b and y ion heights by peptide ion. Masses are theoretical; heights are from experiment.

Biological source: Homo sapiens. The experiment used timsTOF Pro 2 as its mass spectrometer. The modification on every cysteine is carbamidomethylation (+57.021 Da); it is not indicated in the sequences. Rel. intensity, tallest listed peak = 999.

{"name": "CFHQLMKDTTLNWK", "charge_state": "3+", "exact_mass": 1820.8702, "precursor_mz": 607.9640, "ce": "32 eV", "mass": [308.106, 333.192, 409.178, 445.165, 447.235, 473.225, 560.319, 568.792, 573.224, 581.263, 625.334, 631.786, 661.367, 686.308, 688.328, 689.363, 757.893, 762.414, 817.348, 831.427, 877.441, 1005.536, 1060.470, 1136.577, 1262.566, 1377.719], "abundance": [378, 953, 598, 238, 465, 470, 412, 999, 122, 441, 476, 558, 552, 633, 889, 354, 465, 116, 261, 482, 267, 331, 203, 64, 267, 331], "annotation": ["b(2)", "y(2)", "b(6)^2", "b(3)", "y(3)", "b(7)^2", "y(4)", "y(9)^2", "b(4)", "b(9)^2", "y(10)^2", "b(10)^2", "y(5)", "b(5)", "b(11)^2", "y(11)^2", "y(12)^2", "y(6)", "b(6)", "y(13)^2", "y(7)", "y(8)", "b(8)", "y(9)", "b(10)", "y(11)"]}

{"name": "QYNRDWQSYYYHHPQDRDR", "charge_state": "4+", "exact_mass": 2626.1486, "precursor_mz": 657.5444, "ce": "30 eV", "mass": [393.696, 446.247, 530.755, 562.273, 612.287, 677.300, 693.819, 775.350, 786.385, 818.866, 852.863, 863.379, 882.896, 923.444, 991.438, 1033.449, 1078.470, 1241.533, 1404.597], "abundance": [402, 296, 259, 347, 592, 490, 999, 314, 754, 925, 342, 305, 301, 120, 171, 328, 130, 213, 208], "annotation": ["y(6)^2", "y(3)", "y(8)^2", "b(4)", "y(9)^2", "b(5)", "y(10)^2", "y(11)^2", "y(6)", "y(12)^2", "b(12)^2", "b(6)", "y(13)^2", "y(7)", "b(7)", "y(15)^2", "b(8)", "b(9)", "b(10)"]}

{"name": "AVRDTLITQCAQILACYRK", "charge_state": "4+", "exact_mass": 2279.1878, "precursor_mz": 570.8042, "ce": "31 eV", "mass": [499.785, 641.823, 656.373, 697.345, 756.377, 810.429, 923.513, 998.563, 1051.572], "abundance": [999, 928, 106, 858, 505, 811, 517, 999, 623], "annotation": ["b(9)^2", "y(10)^2", "b(6)", "y(5)", "y(12)^2", "y(6)", "y(7)", "b(9)", "y(8)"]}

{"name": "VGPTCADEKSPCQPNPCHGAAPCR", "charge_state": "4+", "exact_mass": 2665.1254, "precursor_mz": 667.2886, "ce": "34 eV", "mass": [384.682, 432.202, 570.245, 618.772, 631.298, 854.859, 928.388, 1045.462, 1206.999], "abundance": [542, 351, 999, 783, 401, 444, 142, 530, 395], "annotation": ["y(7)^2", "y(3)", "y(10)^2", "y(11)^2", "y(6)", "y(15)^2", "y(8)", "b(10)", "y(21)^2"]}

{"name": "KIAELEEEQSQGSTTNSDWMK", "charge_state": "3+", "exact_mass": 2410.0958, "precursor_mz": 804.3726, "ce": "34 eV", "mass": [278.153, 313.223, 441.195, 442.266, 464.233, 471.743, 535.772, 555.350, 563.745, 579.260, 579.288, 627.775, 643.317, 666.292, 671.291, 671.828, 684.393, 715.344, 735.320, 780.334, 813.435, 864.362, 873.413, 881.382, 916.929, 942.478, 982.430, 1067.482, 1069.462, 1070.536, 1126.483, 1157.568, 1254.542, 1285.627, 1341.574, 1342.649, 1429.681], "abundance": [377, 363, 888, 740, 577, 703, 621, 407, 89, 836, 777, 762, 674, 451, 540, 696, 289, 540, 592, 659, 696, 385, 918, 999, 192, 303, 666, 429, 333, 252, 437, 326, 296, 259, 274, 229, 355], "annotation": ["y(2)", "b(3)", "y(7)^2", "b(4)", "y(3)", "b(8)^2", "b(9)^2", "b(5)", "y(10)^2", "y(4)", "b(10)^2", "y(11)^2", "b(11)^2", "y(5)", "y(12)^2", "b(12)^2", "b(6)", "b(13)^2", "y(13)^2", "y(6)", "b(7)", "y(15)^2", "b(16)^2", "y(7)", "b(17)^2", "b(8)", "y(8)", "b(19)^2", "y(9)", "b(9)", "y(10)", "b(10)", "y(11)", "b(11)", "y(12)", "b(12)", "b(13)"]}

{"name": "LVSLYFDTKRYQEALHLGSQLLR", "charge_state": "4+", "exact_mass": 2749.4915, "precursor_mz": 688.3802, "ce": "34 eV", "mass": [300.192, 462.275, 529.346, 618.857, 673.399, 723.408, 786.483, 914.486, 923.542, 1088.087], "abundance": [676, 830, 446, 484, 730, 330, 999, 315, 699, 146], "annotation": ["b(3)", "y(8)^2", "y(4)", "y(11)^2", "y(6)", "b(6)", "y(7)", "b(15)^2", "y(8)", "y(18)^2"]}

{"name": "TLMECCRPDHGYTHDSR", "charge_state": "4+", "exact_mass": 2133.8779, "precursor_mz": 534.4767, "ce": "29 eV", "mass": [262.151, 308.146, 377.178, 418.188, 486.718, 514.237, 615.284, 635.253, 679.276, 750.823, 778.348, 830.839, 835.369, 895.360, 937.374, 960.880, 972.428, 1184.508], "abundance": [679, 703, 631, 536, 951, 863, 496, 256, 607, 328, 464, 759, 999, 847, 431, 671, 480, 344], "annotation": ["y(2)", "y(5)^2", "y(3)", "y(7)^2", "y(8)^2", "y(4)", "y(5)", "b(5)", "b(11)^2", "y(12)^2", "y(6)", "y(13)^2", "y(7)", "y(14)^2", "b(15)^2", "y(15)^2", "y(8)", "y(10)"]}

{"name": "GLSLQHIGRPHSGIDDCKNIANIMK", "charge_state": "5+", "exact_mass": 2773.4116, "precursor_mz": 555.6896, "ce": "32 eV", "mass": [258.145, 278.153, 391.237, 546.289, 576.317, 642.352, 661.316, 689.401, 746.368, 803.444, 806.452, 842.432, 906.940, 931.539, 1091.570, 1314.660], "abundance": [999, 300, 307, 461, 210, 77, 859, 412, 384, 265, 245, 63, 559, 587, 307, 342], "annotation": ["b(3)", "y(2)", "y(3)", "y(9)^2", "y(5)", "b(12)^2", "y(11)^2", "y(6)", "y(13)^2", "y(7)", "b(8)", "b(16)^2", "y(16)^2", "y(8)", "y(9)", "b(24)^2"]}

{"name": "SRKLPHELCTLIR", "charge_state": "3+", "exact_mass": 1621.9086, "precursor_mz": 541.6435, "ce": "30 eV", "mass": [360.219, 424.741, 485.319, 502.335, 521.279, 561.298, 569.805, 662.365, 690.395, 775.449, 904.492, 1041.551], "abundance": [999, 987, 838, 907, 655, 666, 976, 471, 103, 919, 539, 632], "annotation": ["b(6)^2", "b(7)^2", "b(4)", "y(4)", "y(8)^2", "b(9)^2", "y(9)^2", "y(5)", "y(11)^2", "y(6)", "y(7)", "y(8)"]}

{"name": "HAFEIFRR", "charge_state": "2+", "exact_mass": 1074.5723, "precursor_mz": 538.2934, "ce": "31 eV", "mass": [356.172, 485.214, 591.373, 720.415, 745.367, 867.484, 901.468, 938.521], "abundance": [307, 851, 603, 860, 89, 346, 999, 109], "annotation": ["b(3)", "b(4)", "y(4)", "y(5)", "b(6)", "y(6)", "b(7)", "y(7)"]}